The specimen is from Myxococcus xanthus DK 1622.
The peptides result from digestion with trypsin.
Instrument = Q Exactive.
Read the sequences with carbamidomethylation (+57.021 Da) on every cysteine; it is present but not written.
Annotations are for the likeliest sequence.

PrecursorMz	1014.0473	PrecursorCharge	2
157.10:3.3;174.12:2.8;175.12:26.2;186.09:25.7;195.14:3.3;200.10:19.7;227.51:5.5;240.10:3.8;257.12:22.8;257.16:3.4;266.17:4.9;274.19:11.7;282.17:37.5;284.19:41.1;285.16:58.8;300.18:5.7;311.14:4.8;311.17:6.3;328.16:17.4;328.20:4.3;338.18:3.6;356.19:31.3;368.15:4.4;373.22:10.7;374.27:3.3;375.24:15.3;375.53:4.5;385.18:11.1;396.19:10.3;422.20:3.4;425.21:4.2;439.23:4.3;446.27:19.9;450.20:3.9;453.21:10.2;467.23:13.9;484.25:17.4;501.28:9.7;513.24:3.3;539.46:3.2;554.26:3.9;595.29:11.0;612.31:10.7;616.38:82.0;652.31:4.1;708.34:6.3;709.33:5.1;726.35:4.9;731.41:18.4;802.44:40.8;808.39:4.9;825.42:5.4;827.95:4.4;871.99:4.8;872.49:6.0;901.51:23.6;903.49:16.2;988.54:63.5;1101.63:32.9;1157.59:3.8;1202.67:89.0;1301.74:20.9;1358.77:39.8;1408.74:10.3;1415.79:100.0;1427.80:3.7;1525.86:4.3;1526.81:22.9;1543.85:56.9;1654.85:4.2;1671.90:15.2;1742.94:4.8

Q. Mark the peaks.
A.
- y1 +R, 175.12
- y2 +V, 274.19
- y3 +T, 375.24
- y4 +A, 446.27
- y6 +GL, 616.38
- y7 +D, 731.41
- y8 +A, 802.44
- y9 +V, 901.51
- y10 +S, 988.54
- y11 +L, 1101.63
- y12 +T, 1202.67
- y13 +V, 1301.74
- y14 +G, 1358.77
- y15 +G, 1415.79
- y16 +Q, 1543.85
- y17 +Q, 1671.90
- y18 +A, 1742.94
- b2 +VG, 157.10
- b3 +Q, 285.16
- b4 +A, 356.19
- b5 +Q, 484.25
- b6 +Q, 612.31
- b8 +GG, 726.35
- b9 +V, 825.42
- y16-17, 1526.81
- b4-18, 338.18
- b5-17, 467.23
- b6-17, 595.29
- b7-17, 652.31
- b8-18, 708.34
- b8-17, 709.33
- b9-17, 808.39
- a3, 257.16
- a4, 328.20
- internal GQ, 186.09
- internal QA, 200.10
- internal QQ, 257.12
- internal QAQ, 328.16
- internal GQAQ, 385.18

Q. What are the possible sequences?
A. VGQAQQGGVTLSVADGLATVR
Estimated confidence: 0.99
Next best: none

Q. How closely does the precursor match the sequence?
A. Theoretical m/z = 1014.0476, thus error = -0.3 ppm.

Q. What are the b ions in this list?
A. b2, b3, b4, b5, b6, b8 and b9.

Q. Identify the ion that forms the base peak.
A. It is y15 at m/z 1415.79: the last 15 residues (GGVTLSVADGLATVR), charge 1+.

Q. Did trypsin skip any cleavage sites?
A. Count: 0.